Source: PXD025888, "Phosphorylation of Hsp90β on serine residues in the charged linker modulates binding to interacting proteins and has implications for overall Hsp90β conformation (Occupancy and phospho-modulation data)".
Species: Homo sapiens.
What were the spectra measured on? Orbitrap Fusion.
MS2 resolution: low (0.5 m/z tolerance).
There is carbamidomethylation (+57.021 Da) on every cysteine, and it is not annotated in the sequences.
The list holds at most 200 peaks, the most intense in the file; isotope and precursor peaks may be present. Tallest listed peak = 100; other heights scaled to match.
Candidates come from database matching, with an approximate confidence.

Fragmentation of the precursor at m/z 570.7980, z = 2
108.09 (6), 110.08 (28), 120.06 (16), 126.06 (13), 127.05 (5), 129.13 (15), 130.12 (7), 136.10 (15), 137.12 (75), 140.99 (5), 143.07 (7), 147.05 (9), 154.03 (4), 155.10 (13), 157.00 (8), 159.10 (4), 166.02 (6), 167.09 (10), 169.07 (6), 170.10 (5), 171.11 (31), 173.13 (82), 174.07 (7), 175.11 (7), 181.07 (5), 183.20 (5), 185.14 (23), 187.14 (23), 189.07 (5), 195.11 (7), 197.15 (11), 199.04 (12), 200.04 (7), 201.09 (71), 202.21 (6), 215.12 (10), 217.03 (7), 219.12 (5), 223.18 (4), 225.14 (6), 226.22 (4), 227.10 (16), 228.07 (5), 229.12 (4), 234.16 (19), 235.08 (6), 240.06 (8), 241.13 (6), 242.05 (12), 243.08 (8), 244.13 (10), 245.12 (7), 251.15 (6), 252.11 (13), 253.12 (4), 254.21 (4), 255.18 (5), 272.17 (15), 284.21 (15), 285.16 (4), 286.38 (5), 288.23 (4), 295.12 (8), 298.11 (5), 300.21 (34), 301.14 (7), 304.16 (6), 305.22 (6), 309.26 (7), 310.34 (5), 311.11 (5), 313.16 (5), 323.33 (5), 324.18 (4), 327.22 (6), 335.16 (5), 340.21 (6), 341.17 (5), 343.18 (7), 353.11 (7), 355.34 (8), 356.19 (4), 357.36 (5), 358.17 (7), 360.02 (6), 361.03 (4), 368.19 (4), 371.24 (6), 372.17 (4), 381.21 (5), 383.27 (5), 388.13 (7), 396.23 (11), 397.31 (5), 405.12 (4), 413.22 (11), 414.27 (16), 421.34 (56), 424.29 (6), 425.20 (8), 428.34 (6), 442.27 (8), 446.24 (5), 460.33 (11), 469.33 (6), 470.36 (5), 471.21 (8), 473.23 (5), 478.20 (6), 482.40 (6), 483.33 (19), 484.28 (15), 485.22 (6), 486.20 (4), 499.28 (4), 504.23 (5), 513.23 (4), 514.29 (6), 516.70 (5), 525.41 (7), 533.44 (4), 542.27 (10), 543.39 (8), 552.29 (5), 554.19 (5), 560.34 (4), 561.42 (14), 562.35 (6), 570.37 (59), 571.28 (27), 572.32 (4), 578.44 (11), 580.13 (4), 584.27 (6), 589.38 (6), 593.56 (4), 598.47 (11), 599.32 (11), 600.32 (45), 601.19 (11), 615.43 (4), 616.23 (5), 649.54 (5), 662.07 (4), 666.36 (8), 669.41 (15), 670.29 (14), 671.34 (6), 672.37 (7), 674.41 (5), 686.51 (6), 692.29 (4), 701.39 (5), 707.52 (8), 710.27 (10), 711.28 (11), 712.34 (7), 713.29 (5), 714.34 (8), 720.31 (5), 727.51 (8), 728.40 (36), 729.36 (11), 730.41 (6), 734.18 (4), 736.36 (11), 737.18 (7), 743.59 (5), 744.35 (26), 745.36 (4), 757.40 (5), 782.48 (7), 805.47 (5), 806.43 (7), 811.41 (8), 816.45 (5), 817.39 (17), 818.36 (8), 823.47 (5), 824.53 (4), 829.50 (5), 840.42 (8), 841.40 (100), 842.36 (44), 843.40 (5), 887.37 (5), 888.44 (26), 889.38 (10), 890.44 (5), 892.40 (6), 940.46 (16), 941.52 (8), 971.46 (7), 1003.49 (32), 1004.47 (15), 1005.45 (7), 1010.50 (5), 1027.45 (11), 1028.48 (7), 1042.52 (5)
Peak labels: y1+ +R[Label:13C(6)15N(4)] at 185.14 | y3+ +AS at 343.18 | y4+ +A at 414.27 | y6+ +GE at 600.32 | y7+ +Q at 728.40 | y8+ +L at 841.40 | y8++ at 421.34 | y10+ +GE at 1027.45 | b2+ +LG at 171.11 | b3+ +E at 300.21 | b4+ +L at 413.22 | b6+ +QG at 598.47 | y1-H2O+ at 167.09 | y2-H2O+ at 254.21 | y8-H2O+ at 823.47 | y2+ or a3+ at 272.17 | y4-H2O+ or b4-NH3+ at 396.23 | b7-NH3+ or y7-H2O+ at 710.27 | y6+ M+1 at 601.19 | y7+ M+1 at 729.36 | y8+ M+1 at 842.36 | y10+ M+1 at 1028.48
Suggested sequence: LGELQGEAASR[Label:13C(6)15N(4)]
Conf.: very high, 99%
Error: +0.4 ppm | Intensity explained: 24% | Protein: Golgin subfamily A member 3 (GOLGA3, Q08378) | Position in protein: 754-764 | Taxon: Homo sapiens | Precursor neutral mass: 1139.581 Da | Residues the ladder does not order: A9-S10